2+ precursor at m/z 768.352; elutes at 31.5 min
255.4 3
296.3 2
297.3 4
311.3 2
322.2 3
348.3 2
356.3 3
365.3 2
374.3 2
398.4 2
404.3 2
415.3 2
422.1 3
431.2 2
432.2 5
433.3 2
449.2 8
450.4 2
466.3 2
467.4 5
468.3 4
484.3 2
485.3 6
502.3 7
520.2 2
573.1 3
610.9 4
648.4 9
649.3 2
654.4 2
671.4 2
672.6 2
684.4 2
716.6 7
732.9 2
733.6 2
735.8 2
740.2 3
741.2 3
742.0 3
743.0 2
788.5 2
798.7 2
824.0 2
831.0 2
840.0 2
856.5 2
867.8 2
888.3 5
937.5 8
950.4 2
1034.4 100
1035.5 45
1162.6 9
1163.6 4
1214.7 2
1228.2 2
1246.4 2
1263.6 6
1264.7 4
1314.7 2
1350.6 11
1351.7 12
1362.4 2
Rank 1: GKSTQPC[Carbamidomethyl]EYYFR
ID confidence: 99%
Next best: none
Modifications: carbamidomethylation on C7; Molecular formula: C68H98N18O21S; Theoretical neutral mass: 1534.6875 Da; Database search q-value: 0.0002; Organism: Sus scrofa; Measured neutral mass: 1534.689 Da
Marked peaks:
322.2 y2
356.3 b4-H2O
374.3 b4
467.4 y3-H2O
484.3 b5-H2O
502.3 b5
648.4 y4
649.3 y4 13C
888.3 b8
937.5 y6
1034.4 y7
1035.5 y7 13C
1162.6 y8
1163.6 y8 13C
1214.7 b10
1263.6 y9
1264.7 y9 13C
1350.6 y10

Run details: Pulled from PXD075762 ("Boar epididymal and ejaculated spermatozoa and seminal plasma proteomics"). The sample was prepared from Sus scrofa domesticus. Experimental condition: strain: Pietrain; material: epididymal spermatozoa; health: mature fertile; fraction: gel band 19; extract: SDS extraction, SDS-PAGE in-gel tryptic digest. Digestion was done with trypsin. Acquisition details: instrument LTQ Orbitrap Velos, fragmentation CID. Low-resolution MS/MS; allow 0.5 m/z on fragment masses.